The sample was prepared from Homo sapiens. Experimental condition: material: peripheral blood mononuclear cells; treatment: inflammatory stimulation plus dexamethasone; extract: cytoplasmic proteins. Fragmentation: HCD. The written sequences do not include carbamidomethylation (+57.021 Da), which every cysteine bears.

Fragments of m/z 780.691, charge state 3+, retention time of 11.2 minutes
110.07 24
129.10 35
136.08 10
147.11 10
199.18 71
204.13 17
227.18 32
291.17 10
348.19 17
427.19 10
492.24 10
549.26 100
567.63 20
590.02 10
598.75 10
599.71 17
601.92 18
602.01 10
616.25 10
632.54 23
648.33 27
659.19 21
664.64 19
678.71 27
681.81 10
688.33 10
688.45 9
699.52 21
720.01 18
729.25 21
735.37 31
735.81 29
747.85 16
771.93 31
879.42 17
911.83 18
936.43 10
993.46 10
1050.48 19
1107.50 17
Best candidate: IISGGGSVCGGGSSGGGGGGSSVGGSGSGK
Est. probability: 90%
Monoisotopic mass: 2339.0408 Da
Bond coverage: 14 of 29
Species: Homo sapiens
Residues the ladder does not order: S3-G15, G20-S21, G25-S26
Peak annotations: y1-H2O+ (129.10), y1+ (147.11), a2+ (199.18), y2+ (204.13), b2+ (227.18), y3+ (291.17), y4+ (348.19), y6+ (492.24), y7+ (549.26), y8+ (648.33), y9+ (735.37), y11+ (879.42), y12+ (936.43), y13+ (993.46), y14+ (1050.48), y15+ (1107.50)